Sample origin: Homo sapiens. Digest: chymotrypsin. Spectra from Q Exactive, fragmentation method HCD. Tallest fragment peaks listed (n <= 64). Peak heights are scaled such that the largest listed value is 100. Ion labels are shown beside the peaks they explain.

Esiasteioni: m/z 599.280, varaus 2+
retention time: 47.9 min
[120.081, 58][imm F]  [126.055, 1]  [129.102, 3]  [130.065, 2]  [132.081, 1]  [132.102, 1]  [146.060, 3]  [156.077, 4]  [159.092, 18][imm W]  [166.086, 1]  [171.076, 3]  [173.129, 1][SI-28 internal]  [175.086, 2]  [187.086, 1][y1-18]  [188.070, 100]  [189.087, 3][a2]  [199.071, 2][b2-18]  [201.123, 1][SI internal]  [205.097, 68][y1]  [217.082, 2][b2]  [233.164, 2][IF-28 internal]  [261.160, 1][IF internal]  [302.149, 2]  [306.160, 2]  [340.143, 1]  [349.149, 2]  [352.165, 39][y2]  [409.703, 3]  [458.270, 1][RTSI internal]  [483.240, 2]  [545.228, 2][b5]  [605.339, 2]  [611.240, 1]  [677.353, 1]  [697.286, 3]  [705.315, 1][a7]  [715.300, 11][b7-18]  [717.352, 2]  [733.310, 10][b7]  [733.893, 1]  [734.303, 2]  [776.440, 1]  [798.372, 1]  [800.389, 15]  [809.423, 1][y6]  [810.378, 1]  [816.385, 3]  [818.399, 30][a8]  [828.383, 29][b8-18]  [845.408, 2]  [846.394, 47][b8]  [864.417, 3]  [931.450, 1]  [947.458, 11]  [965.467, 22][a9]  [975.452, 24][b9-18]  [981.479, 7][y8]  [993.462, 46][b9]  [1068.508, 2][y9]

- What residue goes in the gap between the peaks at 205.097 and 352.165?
  A gap of 147.068 fits phenylalanine (F), residue mass 147.068.

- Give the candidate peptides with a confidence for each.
  * ESGDRTSIFW	99%

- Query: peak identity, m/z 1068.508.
  m/z 1068.508 is due to y9, that is, the last 9 residues (SGDRTSIFW), charge 1+.

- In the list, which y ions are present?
  y1, y2, y6, y8 and y9.